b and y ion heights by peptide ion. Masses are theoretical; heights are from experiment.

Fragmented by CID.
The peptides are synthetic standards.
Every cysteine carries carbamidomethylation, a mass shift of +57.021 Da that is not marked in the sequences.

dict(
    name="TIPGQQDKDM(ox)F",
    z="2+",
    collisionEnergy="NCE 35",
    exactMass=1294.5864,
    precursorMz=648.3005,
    peak_mz=np.array([541.23,1081.46,565.76,625.33,215.14,984.41,983.48,799.33,313.12,671.27,492.24,492.71,428.15,868.45,464.20,497.27,597.78,1130.51,927.39,740.36,369.21,312.19,400.17,336.14]),
    int=np.array([100,5,4,1,1,1,1,1,1,1,1,1,1,1,1,1,1,1,1,1,1,1,1,1]),
    ann=["y9^2","y9","b10^2","b6","b2","y8","b9","y6","y2","y5","b9^2","y8^2","y3","b8","y7^2","b5","y10^2","b10","y7","b7","b4","b3","y6^2","y5^2"]
)

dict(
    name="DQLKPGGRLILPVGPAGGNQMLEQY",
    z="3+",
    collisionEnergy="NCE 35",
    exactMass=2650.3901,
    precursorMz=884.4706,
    peak_mz=np.array([694.42,1171.64,1107.11,596.36,1050.57,806.98,1084.07,985.05,1460.68,1264.56,539.82,835.49,1235.67,722.94,921.02,1148.12,1039.45,864.00,582.32,357.18,1573.77,1204.66,1207.54,771.46,310.14,811.37,439.18,552.27,1191.72,683.31,852.47,696.37,483.28,485.27,644.89,982.43,426.74,1110.49,1444.86,1035.54,978.52,925.41,1078.64,965.55,1363.63,1268.69,639.35,320.18,1686.85,1799.94,348.69,244.09,1612.95,1288.77,1387.84]),
    int=np.array([100,97,92,66,55,36,36,32,32,30,27,26,19,17,13,9,9,8,8,8,7,7,6,5,5,4,4,4,4,3,3,3,3,2,2,2,2,2,2,1,1,1,1,1,1,1,1,1,1,1,1,1,1,1,1]),
    ann=["b13^2","b23^2","b22^2","b11^2","b21^2","b16^2","y21^2","b20^2","y14","y12","b10^2","b17^2","b24^2","b14^2","b19^2","y22^2","y9","b18^2","b5","b3","y15","y23^2","y11","b15^2","y2","y6","y3","y4","b11","y5","b8","b7","b9^2","b4","b12^2","y8","b8^2","y10","b14","y20^2","y18^2","y7","b10","b9","y13","y24^2","b6","b6^2","y16","y17","b7^2","b2","b16","b12","b13"]
)

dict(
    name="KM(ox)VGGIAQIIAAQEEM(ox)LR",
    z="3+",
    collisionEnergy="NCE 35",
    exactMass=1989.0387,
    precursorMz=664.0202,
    peak_mz=np.array([908.47,713.89,892.42,693.32,585.34,963.46,821.38,564.28,649.37,549.82,514.30,851.93,457.76,778.41,914.51,435.24,801.43,538.77,288.20,1027.60,482.23,1076.54,446.71,411.19,1098.63,595.32,673.37,602.33,401.22,1169.67,931.48,857.96,489.25,337.19,1189.62,751.41,375.21,808.43,432.23,347.17,276.14,1297.73,245.13,1388.72,1714.92]),
    int=np.array([100,94,89,86,81,79,76,76,73,59,57,56,55,53,39,37,27,26,22,21,19,18,17,16,15,11,11,11,9,8,6,5,3,2,2,2,2,2,1,1,1,1,1,1,1]),
    ann=["b17^2","b14^2","y7","y5","b12^2","y8","y6","y4","b13^2","b11^2","b10^2","b16^2","b9^2","b15^2","b9","y3","b8","y9^2","y2","b10","y8^2","y9","y7^2","y6^2","b11","y10^2","b7","b6","b8^2","b12","y17^2","y16^2","b5","b7^2","y10","y13^2","b3","y15^2","b4","y5^2","b2","b13","b5^2","y12","y16"]
)

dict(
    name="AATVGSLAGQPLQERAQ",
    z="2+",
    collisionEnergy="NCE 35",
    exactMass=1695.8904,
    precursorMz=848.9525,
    peak_mz=np.array([841.45,1026.53,1097.57,775.92,503.26,969.51,631.32,671.37,856.45,1194.65,1354.71,740.40,1066.59,1323.69,777.92,727.39,374.21,728.39,600.34,1210.65,1297.69,677.86,744.40,400.22,953.51,487.25,485.26,1479.79,1550.83,649.35,343.20,813.43,513.77,1453.78,605.83,549.29,244.13,1554.82]),
    int=np.array([100,98,51,32,20,19,17,16,15,14,14,13,11,10,10,10,9,8,8,7,7,6,3,2,2,2,1,1,1,1,1,1,1,1,1,1,1,1]),
    ann=["y7","y9","y10","b16^2","y4","y8","y5","b8","b10","b13","y13","b15^2","b12","b14","y15^2","y14^2","y3","b9","b7","y11","y12","y13^2","y6","b5","b11","b6","y8^2","b15","b16","y12^2","b4","y16^2","y9^2","y14","y11^2","y10^2","b3","y15"]
)

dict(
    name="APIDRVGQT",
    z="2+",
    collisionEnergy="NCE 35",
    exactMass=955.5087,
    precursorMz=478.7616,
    peak_mz=np.array([443.24,788.43,675.34,419.23,652.38,553.31,394.72,837.46,169.10,397.21,560.32,709.40,404.21,282.18,305.15,326.69,885.48,248.12,277.16,355.20,338.17]),
    int=np.array([100,34,30,28,18,12,10,8,8,7,7,6,6,5,2,2,2,2,2,1,1]),
    ann=["y8^2","y7","y6","b8^2","b6","b5","y7^2","b8","b2","b4","y5","b7","y4","b3","y3","b6^2","y8","y2","b5^2","b7^2","y6^2"]
)

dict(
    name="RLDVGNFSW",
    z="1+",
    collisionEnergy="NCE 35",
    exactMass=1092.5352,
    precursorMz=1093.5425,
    peak_mz=np.array([385.22,889.45,655.35,484.29,802.42,541.31,610.26,937.44,439.20,824.36,709.33,553.24]),
    int=np.array([100,93,28,21,20,13,5,3,2,2,1,1]),
    ann=["b3","b8","b6","b4","b7","b5","y5","y8","y3","y7","y6","y4"]
)

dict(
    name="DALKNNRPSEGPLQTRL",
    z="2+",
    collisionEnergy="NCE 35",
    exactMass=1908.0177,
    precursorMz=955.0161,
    peak_mz=np.array([897.50,784.47,889.47,1125.56,1097.59,812.44,805.44,741.39,727.45,861.98,627.35,1182.59,913.51,760.89,684.37,1392.72,389.25,542.29,1520.78,811.42,656.34,1000.54,696.87,909.49,517.31,1253.70,640.32,1367.74,1621.83,549.30,428.25,563.29,996.52,630.39,1279.64,300.16,500.77,1481.78,455.25,288.20,457.26]),
    int=np.array([100,29,22,20,16,6,4,3,2,2,2,2,1,1,1,1,1,1,1,1,1,1,1,1,1,1,1,1,1,1,1,1,1,1,1,1,1,1,1,1,1]),
    ann=["y16^2","y7","b16^2","b10","y10","b7","y14^2","y13^2","y6","y15^2","y11^2","b11","y8","b14^2","y12^2","b13","y3","b5","b14","b15^2","b6","y9","b13^2","b8","y4","y11","b12^2","y12","b15","y10^2","b4","b10^2","b9","y5","b12","b3","y9^2","y13","b8^2","y2","y8^2"]
)

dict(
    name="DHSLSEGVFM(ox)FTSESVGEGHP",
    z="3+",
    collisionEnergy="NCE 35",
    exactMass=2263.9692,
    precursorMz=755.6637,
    peak_mz=np.array([1075.46,1075.48,496.22,978.42,913.90,885.39,595.28,727.82,684.30,682.32,898.39,792.34,720.81,835.85,825.37,560.24,310.15,999.44,439.19,811.36,633.78,647.27,1006.93,1006.95,669.28,906.89,486.72,972.44,1119.48,253.09,253.13,413.19,298.15,1146.51,798.85,227.11,1266.55,1293.54,540.24,1367.59,770.34,340.13,963.43,453.21,449.70,500.22,248.61,406.18,1769.77,1583.67,1440.61]),
    int=np.array([100,100,60,49,44,41,39,36,33,28,27,26,19,17,16,15,14,14,13,12,12,11,11,11,9,8,7,7,6,5,5,5,4,4,4,3,3,3,3,2,2,2,2,2,1,1,1,1,1,1,1]),
    ann=["b20^2","y20^2","y5","b18^2","b17^2","b16^2","y6","b13^2","b12^2","y7","y9","b14^2","y13^2","b15^2","b8","b10^2","y3","y10","y4","y8","b11^2","y12^2","b19^2","y19^2","b6","y17^2","b9^2","b9","b10","b2","y2","b8^2","y6^2","y11","y15^2","b4^2","b11","y12","b5","b12","y14^2","b3","y18^2","b4","y9^2","y10^2","y5^2","y8^2","b16","b14","y13"]
)

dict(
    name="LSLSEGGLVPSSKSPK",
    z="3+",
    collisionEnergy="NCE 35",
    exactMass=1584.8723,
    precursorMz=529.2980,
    peak_mz=np.array([693.39,736.90,636.84,593.33,201.12,730.41,365.71,459.29,415.24,401.24,628.35,314.21,471.78,644.33,757.41,856.48,633.36,829.48,671.86,546.32,244.17,720.39,331.20,587.30,317.18,230.15,953.53,999.58,942.56]),
    int=np.array([100,41,39,10,8,8,7,3,2,2,1,1,1,1,1,1,1,1,1,1,1,1,1,1,1,1,1,1,1]),
    ann=["y14^2","y15^2","y13^2","y12^2","b2","y7","y7^2","y4","y8^2","b4","b13^2","b3","y9^2","b7","b8","b9","y6","y8","b14^2","y5","y2","b15^2","y3","b6","y6^2","y4^2","b10","y10","y9"]
)

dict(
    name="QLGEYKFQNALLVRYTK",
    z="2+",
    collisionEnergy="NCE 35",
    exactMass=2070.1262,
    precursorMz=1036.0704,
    peak_mz=np.array([963.60,972.04,963.02,822.47,1352.77,567.32,915.50,779.48,1205.70,892.56,1077.64,666.39,411.22,1643.93,994.50,1480.86,1504.82,1292.66,740.94,1179.58,1405.75,912.49,590.29,886.99,1829.99,1660.92,591.28,866.44,482.30,1108.54,1925.03,428.21,719.37,603.35,539.32,299.17,1772.97]),
    int=np.array([100,54,28,27,21,19,17,15,14,9,7,7,6,6,5,5,5,3,3,2,2,2,2,2,1,1,1,1,1,1,1,1,1,1,1,1,1]),
    ann=["y8","y16^2","b16^2","y13^2","y11","y4","y15^2","y6","y10","y7","y9","y5","y3","y13","b8","y12","b13","b11","y12^2","b10","b12","b15^2","b10^2","y14^2","y15","b14","b5","b7","y8^2","b9","b16","b4","b6","y10^2","y9^2","b3","y14"]
)

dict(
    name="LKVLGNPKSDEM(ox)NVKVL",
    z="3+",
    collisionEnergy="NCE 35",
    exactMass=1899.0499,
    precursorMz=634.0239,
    peak_mz=np.array([829.94,780.41,723.87,835.45,589.81,771.40,625.40,242.19,341.25,884.98,526.81,848.45,454.34,722.46,695.36,721.87,572.38,359.27,719.41,231.17,893.99,1050.51,511.36,850.55,256.18,525.76,664.85,638.33,469.30,360.21,1052.61,1275.66,482.24,963.48,937.58,458.33,313.21,1181.65,1541.80,1178.61,1442.73,1389.70,1446.73,1328.69]),
    int=np.array([100,31,22,21,18,16,7,7,5,5,4,3,3,3,2,2,2,2,2,2,2,2,1,1,1,1,1,1,1,1,1,1,1,1,1,1,1,1,1,1,1,1,1,1]),
    ann=["y15^2","y14^2","y13^2","b15^2","y10^2","b14^2","b6","b2","b3","b16^2","b10^2","y7","b4","b7","y12^2","b13^2","y5","y3","y6","y2","y16^2","y9","b5","b8","b5^2","y9^2","b12^2","y11^2","b9^2","y6^2","b10","y11","y8^2","y8","b9","y4","b6^2","b11","b14","y10","b13","y12","y13","b12"]
)

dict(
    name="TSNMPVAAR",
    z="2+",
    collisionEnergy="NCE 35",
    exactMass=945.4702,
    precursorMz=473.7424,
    peak_mz=np.array([513.31,434.17,758.40,303.13,644.35,379.70,416.26,175.12,189.09,246.16,423.22,772.37,317.19,257.16,630.29,701.33,531.22,845.43]),
    int=np.array([100,31,24,13,11,10,10,7,7,6,4,4,4,2,2,2,1,1]),
    ann=["y5","b4","y7","b3","y6","y7^2","y4","y1","b2","y2","y8^2","b8","y3","y5^2","b6","b7","b5","y8"]
)